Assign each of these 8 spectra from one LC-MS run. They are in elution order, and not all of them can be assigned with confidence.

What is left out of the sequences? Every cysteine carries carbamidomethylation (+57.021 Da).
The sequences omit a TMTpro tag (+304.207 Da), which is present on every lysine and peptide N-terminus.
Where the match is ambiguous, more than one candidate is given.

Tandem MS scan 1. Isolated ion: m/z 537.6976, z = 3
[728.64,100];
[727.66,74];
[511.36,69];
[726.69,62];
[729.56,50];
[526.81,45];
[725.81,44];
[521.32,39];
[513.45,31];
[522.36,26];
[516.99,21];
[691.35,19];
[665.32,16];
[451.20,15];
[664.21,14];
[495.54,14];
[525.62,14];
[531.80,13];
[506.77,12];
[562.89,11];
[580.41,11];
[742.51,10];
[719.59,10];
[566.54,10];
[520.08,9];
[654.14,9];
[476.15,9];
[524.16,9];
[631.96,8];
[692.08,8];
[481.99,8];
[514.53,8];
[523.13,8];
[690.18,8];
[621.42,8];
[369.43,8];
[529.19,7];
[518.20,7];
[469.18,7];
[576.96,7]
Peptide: KGPVVAK
P(correct): 0.90
Molecular formula: C56[13C]21H134N12[15N]6O17
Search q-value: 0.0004
Measured neutral mass: 1610.071 Da
Order taken from the database: G2-V4, V5-A6
Annotation: {"y1": 451.20, "y3": 621.42, "b1++": 369.43, "parent-H2O+++": 531.80}

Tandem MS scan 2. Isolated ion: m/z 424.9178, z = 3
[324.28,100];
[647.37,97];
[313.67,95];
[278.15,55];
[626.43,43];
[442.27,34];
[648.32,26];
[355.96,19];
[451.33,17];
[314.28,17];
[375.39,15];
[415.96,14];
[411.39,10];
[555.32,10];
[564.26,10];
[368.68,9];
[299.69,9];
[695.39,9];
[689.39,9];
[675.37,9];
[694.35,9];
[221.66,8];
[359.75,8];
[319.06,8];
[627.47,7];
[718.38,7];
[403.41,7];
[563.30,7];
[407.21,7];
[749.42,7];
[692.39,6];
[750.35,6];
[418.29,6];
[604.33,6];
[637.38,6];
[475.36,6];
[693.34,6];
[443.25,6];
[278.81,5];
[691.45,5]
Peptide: HLAPEVFR
P(correct): 0.90
Molecular formula: C53[13C]7H94N14[15N]2O14
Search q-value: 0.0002
Measured neutral mass: 1271.732 Da
Order taken from the database: P4-R8
Annotation: {"y5": 647.37, "y5++": 324.28, "y6": 718.38, "y6++": 359.75, "b1": 442.27, "b1++": 221.66, "b2": 555.32, "b2++": 278.15, "b3": 626.43, "b3++": 313.67, "b1 M+1": 443.25, "b3 M+1": 627.47, "y5 M+1": 648.32}

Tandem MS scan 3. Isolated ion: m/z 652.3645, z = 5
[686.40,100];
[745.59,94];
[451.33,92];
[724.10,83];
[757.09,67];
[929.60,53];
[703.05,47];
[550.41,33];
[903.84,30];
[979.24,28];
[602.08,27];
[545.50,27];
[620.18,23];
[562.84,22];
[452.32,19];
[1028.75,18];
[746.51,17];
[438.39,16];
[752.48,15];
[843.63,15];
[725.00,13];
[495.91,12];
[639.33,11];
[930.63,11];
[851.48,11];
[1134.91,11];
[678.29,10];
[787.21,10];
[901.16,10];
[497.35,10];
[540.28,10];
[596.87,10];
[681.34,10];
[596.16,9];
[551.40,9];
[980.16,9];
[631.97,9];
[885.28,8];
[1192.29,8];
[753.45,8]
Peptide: DYIDHVSQVQPVDGVVLVDPDLVK
P(correct): 0.99
Molecular formula: C135[13C]14H239N31[15N]4O45
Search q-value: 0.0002
Measured neutral mass: 3256.786 Da
Order taken from the database: D1-Q8, P11-V12, P20-L22
Annotation: {"y1": 451.33, "y2": 550.41, "y5++": 438.39, "y6++": 495.91, "y7++": 545.50, "y8++": 602.08, "y12++": 787.21, "y14++": 885.28, "b8++": 631.97, "b9++": 681.34, "b10++": 745.59, "b12++": 843.63, "b13++": 901.16, "b14++": 929.60, "b15++": 979.24, "b16++": 1028.75, "b18++": 1134.91, "b19++": 1192.29, "b3-H2O": 678.29, "y1 M+1": 452.32, "y2 M+1": 551.40}

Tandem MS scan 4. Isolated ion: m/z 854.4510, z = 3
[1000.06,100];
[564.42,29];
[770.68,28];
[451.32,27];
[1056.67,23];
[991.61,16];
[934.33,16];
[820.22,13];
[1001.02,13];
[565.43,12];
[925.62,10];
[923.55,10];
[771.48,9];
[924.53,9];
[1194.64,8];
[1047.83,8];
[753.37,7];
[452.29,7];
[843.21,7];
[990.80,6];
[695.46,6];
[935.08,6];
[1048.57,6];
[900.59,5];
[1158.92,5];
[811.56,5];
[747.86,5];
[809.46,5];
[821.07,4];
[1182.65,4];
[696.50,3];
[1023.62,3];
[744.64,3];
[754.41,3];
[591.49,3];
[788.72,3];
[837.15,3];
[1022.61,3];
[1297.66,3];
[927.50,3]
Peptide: TFAEVTDLDNEVNNMLK
P(correct): 0.99
Molecular formula: C99[13C]14H183N23[15N]4O37S
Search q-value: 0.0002
Measured neutral mass: 2560.331 Da
Order taken from the database: T1-E4, V5-L8, D9-E11
Annotation: {"y1": 451.32, "y2": 564.42, "y3": 695.46, "y4": 809.46, "y5": 923.55, "y6": 1022.61, "b4": 753.37, "b8++": 591.49, "b11++": 770.68, "b12++": 820.22, "b14++": 934.33, "y1 M+1": 452.29, "y2 M+1": 565.43, "y3 M+1": 696.50, "b4 M+1": 754.41}

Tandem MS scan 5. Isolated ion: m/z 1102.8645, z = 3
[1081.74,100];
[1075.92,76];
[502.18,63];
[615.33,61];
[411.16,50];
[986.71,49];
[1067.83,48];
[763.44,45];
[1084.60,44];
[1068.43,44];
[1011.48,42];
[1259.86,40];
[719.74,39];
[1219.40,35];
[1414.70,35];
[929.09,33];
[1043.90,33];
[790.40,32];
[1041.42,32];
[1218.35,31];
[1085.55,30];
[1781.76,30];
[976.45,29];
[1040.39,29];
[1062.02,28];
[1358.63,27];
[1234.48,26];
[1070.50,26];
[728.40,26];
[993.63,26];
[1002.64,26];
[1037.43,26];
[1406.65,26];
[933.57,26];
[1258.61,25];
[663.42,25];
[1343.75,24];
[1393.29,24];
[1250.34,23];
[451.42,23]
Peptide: EAAVDFSNYHSPSSM[Oxidation]EESEIIFDLLR
P(correct): 0.60
Measured neutral mass: 3305.572 Da
Annotation: {"y5": 663.42, "y10": 1234.48, "y15": 1781.76, "b5": 790.40, "b10++": 719.74, "b11++": 763.44, "b16++": 1037.43, "y21-H2O++": 1250.34}

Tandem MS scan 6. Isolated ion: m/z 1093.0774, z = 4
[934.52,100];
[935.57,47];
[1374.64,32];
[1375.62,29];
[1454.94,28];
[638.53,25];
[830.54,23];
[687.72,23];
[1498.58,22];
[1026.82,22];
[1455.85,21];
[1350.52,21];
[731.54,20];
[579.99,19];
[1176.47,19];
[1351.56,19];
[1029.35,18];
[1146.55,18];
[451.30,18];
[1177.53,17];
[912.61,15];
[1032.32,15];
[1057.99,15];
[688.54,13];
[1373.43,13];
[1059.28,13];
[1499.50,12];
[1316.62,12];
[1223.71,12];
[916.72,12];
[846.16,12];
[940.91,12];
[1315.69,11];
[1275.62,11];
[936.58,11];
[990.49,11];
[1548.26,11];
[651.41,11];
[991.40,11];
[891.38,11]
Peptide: EDDLNVSVVVSPNFDSVSQATDVEVGTDLVPSVTVK
P(correct): 0.90
Molecular formula: C178[13C]14H312N42[15N]4O68
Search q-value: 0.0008
Measured neutral mass: 4368.280 Da
Order taken from the database: E1-N5, S7-V8, P12-D28, L29-V30, P31-V33, T34-V35
Annotation: {"y1": 451.30, "y3": 651.41, "y6": 934.52, "y8": 1146.55, "y25++": 1454.94, "y26++": 1498.58, "y27++": 1548.26, "b5": 891.38, "b6": 990.49, "b8": 1176.47, "b10": 1374.64, "b11++": 731.54, "b9 or y22++": 1275.62, "y6 M+1": 935.57, "b8 M+1": 1177.53, "b10 M+1": 1375.62}

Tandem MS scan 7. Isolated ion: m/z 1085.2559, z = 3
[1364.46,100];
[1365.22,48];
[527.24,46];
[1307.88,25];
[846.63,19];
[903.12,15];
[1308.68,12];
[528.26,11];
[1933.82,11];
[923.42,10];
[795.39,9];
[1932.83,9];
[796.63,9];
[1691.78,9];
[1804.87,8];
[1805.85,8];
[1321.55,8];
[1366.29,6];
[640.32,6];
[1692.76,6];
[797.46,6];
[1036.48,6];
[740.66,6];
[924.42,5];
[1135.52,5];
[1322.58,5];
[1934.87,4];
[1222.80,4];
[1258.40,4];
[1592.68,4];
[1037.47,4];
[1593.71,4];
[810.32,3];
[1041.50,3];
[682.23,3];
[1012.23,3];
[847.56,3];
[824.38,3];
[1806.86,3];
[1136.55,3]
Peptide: QEYVELGDQLLVLQPGDEIAVIPPISGG
P(correct): 0.90
Molecular formula: C141[13C]7H238N32[15N]2O47
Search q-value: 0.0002
Measured neutral mass: 3252.746 Da
Order taken from the database: Q1-V4, E5-L11, P15-E18, P23-G28
Annotation: {"y6": 527.24, "y7": 640.32, "y9": 810.32, "y10": 923.42, "y14": 1321.55, "b4": 824.38, "b11": 1592.68, "b12": 1691.78, "b12++": 846.63, "b13": 1804.87, "b13++": 903.12, "b14": 1932.83, "b19++": 1222.80, "b20++": 1258.40, "b21++": 1307.88, "b22++": 1364.46, "y6 M+1": 528.26, "y10 M+1": 924.42, "y14 M+1": 1322.58, "b11 M+1": 1593.71, "b12 M+1": 1692.76, "b13 M+1": 1805.85, "b14 M+1": 1933.82}

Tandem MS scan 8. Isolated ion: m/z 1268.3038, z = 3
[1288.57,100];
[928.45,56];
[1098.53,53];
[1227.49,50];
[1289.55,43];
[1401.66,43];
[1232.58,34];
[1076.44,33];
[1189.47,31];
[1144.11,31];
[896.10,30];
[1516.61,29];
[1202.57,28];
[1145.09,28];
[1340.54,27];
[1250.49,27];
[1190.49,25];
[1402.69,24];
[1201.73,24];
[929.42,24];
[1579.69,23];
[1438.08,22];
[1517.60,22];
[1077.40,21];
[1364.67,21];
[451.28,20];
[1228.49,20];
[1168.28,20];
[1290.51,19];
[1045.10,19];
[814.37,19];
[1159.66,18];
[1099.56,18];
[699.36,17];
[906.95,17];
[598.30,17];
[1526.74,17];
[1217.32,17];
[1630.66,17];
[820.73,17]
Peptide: SPEEVTELVLDNCLCVNGEIEGLNDTFK
P(correct): 0.99
Molecular formula: C151[13C]14H266N36[15N]4O57S2
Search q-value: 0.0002
Measured neutral mass: 3801.890 Da
Order taken from the database: S1-E7, V9-L10, C13-V16, G18-E19, G22-L23
Annotation: {"y1": 451.28, "y2": 598.30, "y3": 699.36, "y4": 814.37, "y5": 928.45, "y7": 1098.53, "y8": 1227.49, "y9": 1340.54, "y11": 1526.74, "y12++": 820.73, "y17++": 1144.11, "y18++": 1201.73, "y21++": 1364.67, "b7": 1076.44, "b8": 1189.47, "b10": 1401.66, "b11": 1516.61, "b12": 1630.66, "b19++": 1232.58, "b23++": 1438.08, "b9 or b20++": 1288.57, "b7 M+1": 1077.40, "y7 M+1": 1099.56, "b8 M+1": 1190.49, "y8 M+1": 1228.49, "b10 M+1": 1402.69, "b11 M+1": 1517.60}

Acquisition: The biological source of the sample is Homo sapiens. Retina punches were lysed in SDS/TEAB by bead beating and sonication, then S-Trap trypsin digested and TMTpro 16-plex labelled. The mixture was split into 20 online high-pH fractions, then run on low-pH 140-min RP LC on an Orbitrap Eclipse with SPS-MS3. Sample details: material: retina (macular punch inferior to fovea); mixed in multiplex: post-mortem interval 12 h and 18 h, 7 donors; fraction: high pH fraction 24% acetonitrile. Proteolytic enzyme: trypsin. Spectra were recorded on Orbitrap Eclipse using CID fragmentation. MS2 resolution: low (0.5 m/z tolerance).